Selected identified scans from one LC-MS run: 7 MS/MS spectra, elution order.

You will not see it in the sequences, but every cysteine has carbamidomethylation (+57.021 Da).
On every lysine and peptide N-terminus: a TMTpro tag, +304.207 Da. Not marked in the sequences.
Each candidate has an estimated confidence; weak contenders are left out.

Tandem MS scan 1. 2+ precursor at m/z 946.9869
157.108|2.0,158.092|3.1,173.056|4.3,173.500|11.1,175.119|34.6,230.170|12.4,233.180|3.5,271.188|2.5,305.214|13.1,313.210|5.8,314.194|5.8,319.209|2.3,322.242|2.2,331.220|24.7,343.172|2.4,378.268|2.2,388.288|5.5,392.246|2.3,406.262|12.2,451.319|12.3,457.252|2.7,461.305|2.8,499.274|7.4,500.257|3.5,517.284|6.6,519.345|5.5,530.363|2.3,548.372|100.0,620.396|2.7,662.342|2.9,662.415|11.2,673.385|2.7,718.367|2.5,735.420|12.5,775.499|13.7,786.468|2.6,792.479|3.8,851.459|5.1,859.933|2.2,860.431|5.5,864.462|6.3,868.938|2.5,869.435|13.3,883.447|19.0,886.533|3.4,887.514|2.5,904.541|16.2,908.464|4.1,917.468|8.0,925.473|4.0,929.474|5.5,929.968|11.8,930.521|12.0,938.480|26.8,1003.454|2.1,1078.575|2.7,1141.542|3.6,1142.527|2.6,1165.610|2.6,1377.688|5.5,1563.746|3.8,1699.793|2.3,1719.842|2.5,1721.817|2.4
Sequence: TLTDEVNSPDADRR, 0.99
Theoretical neutral mass: 1891.9560 Da; Observed mass: 1891.959 Da
Annotation: 157.108 = y1-H2O | 158.092 = y1-NH3 | 175.119 = y1 | 305.214 = intact tag | 313.210 = y2-H2O | 314.194 = y2-NH3 | 331.220 = y2 | 343.172 = int(ADR) | 378.268 = a1 | 406.262 = b1 | 499.274 = y4-H2O | 500.257 = y4-NH3 | 517.284 = y4 | 519.345 = b2 | 620.396 = b3 | 735.420 = b4 | 859.933 = b13++ | 864.462 = b5 | 938.480 = prec-NH3++

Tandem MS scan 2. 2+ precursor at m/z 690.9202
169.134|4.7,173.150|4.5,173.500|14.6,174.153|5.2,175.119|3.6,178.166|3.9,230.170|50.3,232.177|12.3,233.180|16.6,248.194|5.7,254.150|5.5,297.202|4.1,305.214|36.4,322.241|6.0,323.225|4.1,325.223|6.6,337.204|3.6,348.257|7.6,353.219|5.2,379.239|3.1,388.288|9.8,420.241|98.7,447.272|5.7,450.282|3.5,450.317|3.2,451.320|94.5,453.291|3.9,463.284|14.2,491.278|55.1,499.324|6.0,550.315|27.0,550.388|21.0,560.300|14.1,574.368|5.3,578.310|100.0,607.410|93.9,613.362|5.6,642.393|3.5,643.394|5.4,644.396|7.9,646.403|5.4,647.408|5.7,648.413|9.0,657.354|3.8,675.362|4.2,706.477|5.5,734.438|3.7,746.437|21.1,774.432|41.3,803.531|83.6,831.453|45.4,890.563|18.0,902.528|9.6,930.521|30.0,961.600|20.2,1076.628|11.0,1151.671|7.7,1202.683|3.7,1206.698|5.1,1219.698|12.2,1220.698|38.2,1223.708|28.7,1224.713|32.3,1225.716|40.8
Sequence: DASPVGVK, 0.99
Theoretical neutral mass: 1379.8270 Da; Species: Rattus norvegicus; Observed mass: 1379.826 Da
Annotation: 254.150 = int(PVG) | 305.214 = intact tag | 353.219 = int(PVGV) | 420.241 = b1 | 451.320 = y1 | 463.284 = a2 | 491.278 = b2 | 550.315 = a3 | 550.388 = y2 | 560.300 = b3-H2O | 578.310 = b3 | 607.410 = y3 | 657.354 = b4-H2O | 675.362 = b4 | 706.477 = y4 | 746.437 = a5 | 774.432 = b5 | 803.531 = y5 | 831.453 = b6 | 890.563 = y6 | 902.528 = a7 | 930.521 = b7 | 961.600 = y7

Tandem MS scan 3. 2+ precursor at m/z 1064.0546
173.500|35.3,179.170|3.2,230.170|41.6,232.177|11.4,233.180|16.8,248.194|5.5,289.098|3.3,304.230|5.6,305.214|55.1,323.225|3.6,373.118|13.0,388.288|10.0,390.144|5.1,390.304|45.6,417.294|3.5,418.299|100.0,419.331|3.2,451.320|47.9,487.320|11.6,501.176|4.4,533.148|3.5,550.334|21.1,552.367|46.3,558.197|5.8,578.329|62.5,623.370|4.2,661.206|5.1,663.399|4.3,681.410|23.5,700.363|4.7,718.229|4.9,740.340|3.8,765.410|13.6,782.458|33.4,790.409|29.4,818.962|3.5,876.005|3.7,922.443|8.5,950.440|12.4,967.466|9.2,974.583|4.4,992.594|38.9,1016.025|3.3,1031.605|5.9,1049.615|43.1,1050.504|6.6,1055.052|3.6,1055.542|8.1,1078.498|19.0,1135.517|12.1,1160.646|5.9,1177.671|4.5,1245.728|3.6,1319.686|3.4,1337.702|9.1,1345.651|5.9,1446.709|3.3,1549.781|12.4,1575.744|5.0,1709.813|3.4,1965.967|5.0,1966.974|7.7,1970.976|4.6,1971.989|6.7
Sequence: ICPDCQGPLTETK, 0.99
Theoretical neutral mass: 2126.0997 Da; Species: Rattus norvegicus; Observed mass: 2126.095 Da
Annotation: 289.098 = int(CQ) | 305.214 = intact tag | 373.118 = int(CPD) | 390.304 = a1 | 418.299 = b1 | 451.320 = y1 | 501.176 = int(PDCQ) | 533.148 = int(CPDC) | 550.334 = a2 | 552.367 = y2 | 558.197 = int(PDCQG) | 578.329 = b2 | 663.399 = y3-H2O | 681.410 = y3 | 782.458 = y4 | 790.409 = b4 | 922.443 = a5 | 950.440 = b5 | 974.583 = y6-H2O | 992.594 = y6 | 1031.605 = y7-H2O | 1049.615 = y7 | 1050.504 = a6 | 1055.052 = prec-H2O++ | 1055.542 = prec-NH3++ | 1078.498 = b6 | 1135.517 = b7 | 1160.646 = y8-NH3 | 1177.671 = y8 | 1319.686 = y9-H2O | 1337.702 = y9 | 1345.651 = b9 | 1446.709 = b10 | 1549.781 = y11 | 1575.744 = b11 | 1709.813 = y12

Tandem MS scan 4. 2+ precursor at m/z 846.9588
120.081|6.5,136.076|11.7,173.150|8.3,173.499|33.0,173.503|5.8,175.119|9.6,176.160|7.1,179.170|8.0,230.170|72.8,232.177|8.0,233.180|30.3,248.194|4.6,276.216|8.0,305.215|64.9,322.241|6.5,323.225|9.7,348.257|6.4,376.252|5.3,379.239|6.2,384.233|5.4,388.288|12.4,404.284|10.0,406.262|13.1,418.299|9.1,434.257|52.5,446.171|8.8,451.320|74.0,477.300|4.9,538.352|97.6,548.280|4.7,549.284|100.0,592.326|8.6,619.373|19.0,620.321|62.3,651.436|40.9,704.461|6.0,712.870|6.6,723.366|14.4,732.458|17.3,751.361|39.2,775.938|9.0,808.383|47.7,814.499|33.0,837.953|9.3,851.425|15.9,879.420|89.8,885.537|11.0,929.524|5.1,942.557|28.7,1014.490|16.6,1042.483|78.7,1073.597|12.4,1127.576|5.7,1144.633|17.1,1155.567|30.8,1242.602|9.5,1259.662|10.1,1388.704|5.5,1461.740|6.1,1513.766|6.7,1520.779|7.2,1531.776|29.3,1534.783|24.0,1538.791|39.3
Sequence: EDAMGAYISK, 0.99
Theoretical neutral mass: 1691.9050 Da; Species: Rattus norvegicus; Observed mass: 1691.903 Da
Annotation: 136.076 = imm(Y) | 305.215 = intact tag | 406.262 = a1 | 434.257 = b1 | 451.320 = y1 | 538.352 = y2 | 549.284 = b2 | 592.326 = a3 | 620.321 = b3 | 651.436 = y3 | 723.366 = a4 | 751.361 = b4 | 808.383 = b5 | 814.499 = y4 | 837.953 = prec-H2O++ | 851.425 = a6 | 879.420 = b6 | 885.537 = y5 | 942.557 = y6 | 1014.490 = a7 | 1042.483 = b7 | 1073.597 = y7 | 1127.576 = a8 | 1144.633 = y8 | 1155.567 = b8 | 1242.602 = b9 | 1259.662 = y9

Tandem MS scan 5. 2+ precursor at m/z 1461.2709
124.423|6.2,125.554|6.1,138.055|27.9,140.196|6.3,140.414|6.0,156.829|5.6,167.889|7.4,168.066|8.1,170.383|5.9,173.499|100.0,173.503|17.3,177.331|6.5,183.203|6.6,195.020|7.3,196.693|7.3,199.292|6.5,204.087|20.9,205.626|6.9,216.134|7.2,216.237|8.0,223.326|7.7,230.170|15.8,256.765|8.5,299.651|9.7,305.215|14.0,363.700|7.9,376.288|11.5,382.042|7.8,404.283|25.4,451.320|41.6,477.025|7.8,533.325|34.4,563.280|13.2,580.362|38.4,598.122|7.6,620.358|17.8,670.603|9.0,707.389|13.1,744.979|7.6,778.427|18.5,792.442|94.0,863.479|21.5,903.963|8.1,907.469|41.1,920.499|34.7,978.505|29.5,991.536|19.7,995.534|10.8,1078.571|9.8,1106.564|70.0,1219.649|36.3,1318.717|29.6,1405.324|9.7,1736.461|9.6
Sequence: VESSAEAQIVPEDSALAGAPDEK, 0.99
Theoretical neutral mass: 2920.5163 Da; Species: Rattus norvegicus; Observed mass: 2920.527 Da
Annotation: 305.215 = intact tag | 376.288 = a1 | 404.283 = b1 | 451.320 = y1 | 533.325 = b2 | 580.362 = y2 | 620.358 = b3 | 707.389 = b4 | 778.427 = b5 | 792.442 = y4 | 863.479 = y5 | 907.469 = b6 | 920.499 = y6 | 978.505 = b7 | 991.536 = y7 | 1078.571 = a8 | 1106.564 = b8 | 1219.649 = b9 | 1318.717 = b10

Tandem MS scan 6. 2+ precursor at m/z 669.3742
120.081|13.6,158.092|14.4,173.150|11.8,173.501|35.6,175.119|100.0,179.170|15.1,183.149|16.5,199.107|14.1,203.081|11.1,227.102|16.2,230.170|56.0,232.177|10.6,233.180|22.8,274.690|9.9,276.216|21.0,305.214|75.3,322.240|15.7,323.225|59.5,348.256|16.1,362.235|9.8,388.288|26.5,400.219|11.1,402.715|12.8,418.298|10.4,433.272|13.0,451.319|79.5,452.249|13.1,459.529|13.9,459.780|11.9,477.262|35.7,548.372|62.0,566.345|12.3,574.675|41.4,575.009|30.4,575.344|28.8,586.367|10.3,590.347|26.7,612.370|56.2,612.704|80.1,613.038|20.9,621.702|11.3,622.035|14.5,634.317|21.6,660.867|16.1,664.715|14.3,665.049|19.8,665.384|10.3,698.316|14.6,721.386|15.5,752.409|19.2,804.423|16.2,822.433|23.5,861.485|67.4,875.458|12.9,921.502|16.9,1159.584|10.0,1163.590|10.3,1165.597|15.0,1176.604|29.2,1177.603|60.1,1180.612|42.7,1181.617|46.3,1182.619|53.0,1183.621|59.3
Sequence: GDIMTVLER, 0.99
Theoretical neutral mass: 1336.7345 Da; Species: Rattus norvegicus; Observed mass: 1336.734 Da
Annotation: 158.092 = y1-NH3 | 175.119 = y1 | 305.214 = intact tag | 362.235 = b1 | 400.219 = y3-NH3 | 477.262 = b2 | 590.347 = b3 | 660.867 = prec-NH3++ | 721.386 = b4 | 804.423 = b5-H2O | 822.433 = b5 | 861.485 = y7 | 921.502 = b6

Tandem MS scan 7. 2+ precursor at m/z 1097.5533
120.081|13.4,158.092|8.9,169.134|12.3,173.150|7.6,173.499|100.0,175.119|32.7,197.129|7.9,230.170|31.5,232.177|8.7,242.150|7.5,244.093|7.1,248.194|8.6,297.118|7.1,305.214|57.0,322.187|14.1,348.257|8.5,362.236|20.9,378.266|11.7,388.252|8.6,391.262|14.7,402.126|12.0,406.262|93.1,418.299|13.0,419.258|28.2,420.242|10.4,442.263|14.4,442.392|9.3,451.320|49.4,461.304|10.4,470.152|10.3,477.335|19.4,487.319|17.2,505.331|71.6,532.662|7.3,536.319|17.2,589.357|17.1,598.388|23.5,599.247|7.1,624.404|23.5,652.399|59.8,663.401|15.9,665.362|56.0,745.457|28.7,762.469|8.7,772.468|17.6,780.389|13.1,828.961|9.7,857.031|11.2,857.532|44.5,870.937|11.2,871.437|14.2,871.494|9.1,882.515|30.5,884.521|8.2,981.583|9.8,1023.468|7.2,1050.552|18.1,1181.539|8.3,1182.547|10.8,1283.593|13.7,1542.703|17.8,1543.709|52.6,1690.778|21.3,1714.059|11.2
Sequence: TVFPYTGTNEDELTFR, 0.99
Theoretical neutral mass: 2193.0915 Da; Species: Rattus norvegicus; Observed mass: 2193.092 Da
Annotation: 120.081 = imm(F) | 158.092 = y1-NH3 | 175.119 = y1 | 305.214 = intact tag | 322.187 = y2 | 378.266 = a1 | 406.262 = b1 | 477.335 = a2 | 487.319 = b2-H2O | 505.331 = b2 | 536.319 = y4 | 624.404 = a3 | 652.399 = b3 | 665.362 = y5 | 780.389 = y6 | 1023.468 = y8 | 1181.539 = y10 | 1182.547 = y10 M+1 | 1542.703 = y13

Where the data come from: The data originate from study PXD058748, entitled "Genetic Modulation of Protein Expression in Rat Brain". Source organism: Rattus norvegicus. The sample: material: whole brain. enzyme=trypsin. Instrument used: Orbitrap Fusion. Fragmentation used: HCD.